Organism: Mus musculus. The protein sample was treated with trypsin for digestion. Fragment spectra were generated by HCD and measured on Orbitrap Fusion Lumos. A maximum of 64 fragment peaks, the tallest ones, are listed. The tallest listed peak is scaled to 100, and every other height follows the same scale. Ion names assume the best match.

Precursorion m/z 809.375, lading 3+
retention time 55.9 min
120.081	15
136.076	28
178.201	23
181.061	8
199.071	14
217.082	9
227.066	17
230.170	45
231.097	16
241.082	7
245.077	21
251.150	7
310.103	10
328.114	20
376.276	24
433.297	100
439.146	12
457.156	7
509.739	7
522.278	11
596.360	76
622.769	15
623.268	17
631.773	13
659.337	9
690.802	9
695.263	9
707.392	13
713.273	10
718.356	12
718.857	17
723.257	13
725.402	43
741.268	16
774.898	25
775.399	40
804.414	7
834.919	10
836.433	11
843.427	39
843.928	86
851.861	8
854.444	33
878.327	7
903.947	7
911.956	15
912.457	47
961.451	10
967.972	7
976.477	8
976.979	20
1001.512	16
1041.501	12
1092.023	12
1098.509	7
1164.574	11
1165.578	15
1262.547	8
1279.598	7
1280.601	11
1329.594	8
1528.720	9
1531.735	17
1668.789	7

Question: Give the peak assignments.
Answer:
  376.276 y1 +K[TMT6plex]
  433.297 y2 +G
  596.360 y3 +Y
  725.402 y4 +E
  854.444 y5 +E
  1001.512 y6 +F
  1164.574 y7 +Y
  1279.598 y8 +D
  718.356 y9++ +R
  774.898 y10++ +L
  843.427 y11++ +H
  911.956 y12++ +H
  976.477 y13++ +E
  245.077 b2 +ED
  741.268 b6
  878.327 b7 +H
  1262.547 b10 +LRD
  631.773 b10++
  707.392 y4-H2O
  836.433 y5-H2O
  834.919 y11-NH3++
  967.972 y13-NH3++
  227.066 b2-H2O
  328.114 b3-H2O
  457.156 b4-H2O
  723.257 b6-H2O
  622.769 b10-H2O++
  217.082 a2
  713.273 a6
  231.097 internal TE
  251.150 internal HL
  522.278 internal HLRD
  120.081 immonium F
  136.076 immonium Y
  230.170 intact tag
  623.268 b10-H2O++ M+1
  718.857 y9++ M+1
  775.399 y10++ M+1
  1165.578 y7 M+1
  1280.601 y8 M+1

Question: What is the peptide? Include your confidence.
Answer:
- EDTEEHHLRDYFEEYGK[TMT6plex], confident